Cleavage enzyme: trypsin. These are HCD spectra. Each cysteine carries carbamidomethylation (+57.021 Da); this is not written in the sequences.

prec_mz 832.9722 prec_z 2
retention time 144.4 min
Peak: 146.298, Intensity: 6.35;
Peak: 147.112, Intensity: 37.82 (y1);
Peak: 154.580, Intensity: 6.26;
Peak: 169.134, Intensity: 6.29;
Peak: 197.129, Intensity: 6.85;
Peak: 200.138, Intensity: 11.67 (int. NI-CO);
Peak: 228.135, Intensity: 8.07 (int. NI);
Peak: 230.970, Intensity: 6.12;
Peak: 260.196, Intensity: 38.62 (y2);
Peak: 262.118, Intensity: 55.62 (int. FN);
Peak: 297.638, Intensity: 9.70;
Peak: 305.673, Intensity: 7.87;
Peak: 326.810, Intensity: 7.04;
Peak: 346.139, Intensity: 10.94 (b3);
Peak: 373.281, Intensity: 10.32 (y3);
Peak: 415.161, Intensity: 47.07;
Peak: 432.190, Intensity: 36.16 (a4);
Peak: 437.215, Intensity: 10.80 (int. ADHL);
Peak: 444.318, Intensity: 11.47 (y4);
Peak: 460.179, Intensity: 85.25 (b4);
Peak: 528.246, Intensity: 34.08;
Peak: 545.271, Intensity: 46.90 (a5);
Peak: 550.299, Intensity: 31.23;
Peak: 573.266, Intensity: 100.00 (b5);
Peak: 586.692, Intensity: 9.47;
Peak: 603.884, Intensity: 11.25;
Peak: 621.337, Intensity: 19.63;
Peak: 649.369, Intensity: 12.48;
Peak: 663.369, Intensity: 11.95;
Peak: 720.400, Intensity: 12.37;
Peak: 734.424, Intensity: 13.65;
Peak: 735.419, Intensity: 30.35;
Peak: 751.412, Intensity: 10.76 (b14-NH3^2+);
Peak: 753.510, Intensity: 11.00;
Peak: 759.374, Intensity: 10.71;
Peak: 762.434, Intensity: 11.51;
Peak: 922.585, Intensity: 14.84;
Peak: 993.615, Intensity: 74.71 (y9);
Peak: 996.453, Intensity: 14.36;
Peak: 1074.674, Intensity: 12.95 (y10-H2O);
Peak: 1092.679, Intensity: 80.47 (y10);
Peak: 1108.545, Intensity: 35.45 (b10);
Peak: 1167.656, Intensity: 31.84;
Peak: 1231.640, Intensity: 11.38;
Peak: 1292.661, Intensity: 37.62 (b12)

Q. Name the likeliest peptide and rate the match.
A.
  (pyro)-QSFNIVADHLLALLK (99%)

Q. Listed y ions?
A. y1, y2, y3, y4, y9 and y10.